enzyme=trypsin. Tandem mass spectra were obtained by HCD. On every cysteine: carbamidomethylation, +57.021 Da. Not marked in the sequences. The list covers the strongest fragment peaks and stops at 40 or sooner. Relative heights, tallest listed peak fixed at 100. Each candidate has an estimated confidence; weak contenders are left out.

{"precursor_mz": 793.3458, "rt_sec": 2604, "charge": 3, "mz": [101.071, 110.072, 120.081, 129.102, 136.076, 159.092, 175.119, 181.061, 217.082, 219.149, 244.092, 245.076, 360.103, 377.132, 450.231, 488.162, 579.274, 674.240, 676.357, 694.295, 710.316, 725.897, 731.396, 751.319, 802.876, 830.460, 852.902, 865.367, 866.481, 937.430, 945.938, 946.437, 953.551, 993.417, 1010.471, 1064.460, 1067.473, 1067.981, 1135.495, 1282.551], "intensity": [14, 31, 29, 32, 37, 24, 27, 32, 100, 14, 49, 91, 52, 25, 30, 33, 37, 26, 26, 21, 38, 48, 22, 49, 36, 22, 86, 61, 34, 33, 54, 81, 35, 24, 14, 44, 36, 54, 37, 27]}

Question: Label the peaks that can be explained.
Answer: {"217.082": "a2", "245.076": "b2", "852.902": "y16++", "946.437": "y17++ 13C", "865.367": "y8", "945.938": "y17++", "1067.981": "y19++ 13C", "360.103": "b3", "751.319": "y7", "244.092": "int(DQ)", "1064.460": "y10", "710.316": "y13++", "579.274": "y5", "1135.495": "y11", "1067.473": "y19++", "937.430": "y17-NH3++", "488.162": "b4", "110.072": "immonium H", "450.231": "y4", "120.081": "immonium F", "1282.551": "y12", "175.119": "y1", "674.240": "b5", "159.092": "immonium W", "993.417": "y9", "694.295": "y6", "101.071": "immonium Q"}

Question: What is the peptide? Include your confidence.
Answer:
1. DEDQWTALHFAAQNGDESSTR [0.99]

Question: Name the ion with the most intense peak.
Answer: m/z 217.082 represents a2, namely the first 2 residues (DE), charge 1+, minus CO.

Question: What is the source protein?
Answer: Receptor-interacting serine/threonine-protein kinase 4 (RIPK4, P57078), residues 549 to 569.

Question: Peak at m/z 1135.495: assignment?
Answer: It is y11 at m/z 1135.495: the last 11 residues (AAQNGDESSTR), charge 1+.

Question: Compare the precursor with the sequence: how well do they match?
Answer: Against the calculated m/z of 793.3475, the error is -2.2 ppm.